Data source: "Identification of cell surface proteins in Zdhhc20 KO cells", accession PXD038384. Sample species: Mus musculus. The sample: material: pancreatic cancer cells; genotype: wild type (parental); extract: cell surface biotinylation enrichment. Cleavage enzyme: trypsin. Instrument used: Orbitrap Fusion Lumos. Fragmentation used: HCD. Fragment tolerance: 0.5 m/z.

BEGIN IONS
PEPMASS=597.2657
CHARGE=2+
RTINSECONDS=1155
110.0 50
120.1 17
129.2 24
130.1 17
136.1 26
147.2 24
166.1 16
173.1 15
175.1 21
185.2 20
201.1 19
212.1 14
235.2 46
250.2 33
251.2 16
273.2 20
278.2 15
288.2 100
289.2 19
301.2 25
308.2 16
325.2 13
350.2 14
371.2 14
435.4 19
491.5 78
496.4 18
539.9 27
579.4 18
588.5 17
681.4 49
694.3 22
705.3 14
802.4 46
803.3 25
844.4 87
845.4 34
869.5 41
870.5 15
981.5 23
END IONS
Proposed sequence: DPHYYDDLR (0.99)
Elemental formula: C53H72N14O18
Monoisotopic mass: 1192.5149 Da
Precursor mass error: +1.6 ppm
Bond coverage: 6 of 8
Protein: Lipolysis-stimulated lipoprotein receptor (Lsr, Q99KG5)
Residues the ladder does not order: Y5-D7
Peak labels:
* 175.1 = y1 +R
* 288.2 = y2 +L
* 681.4 = y5 +YDD
* 844.4 = y6 +Y
* 981.5 = y7 +H
* 491.5 = y7 2+
* 539.9 = y8 2+ +P
* 350.2 = b3 +DPH
* 185.2 = a2
* 588.5 = precursor-H2O 2+
* 110.0 = immonium H
* 136.1 = immonium Y
* 845.4 = y6 M+1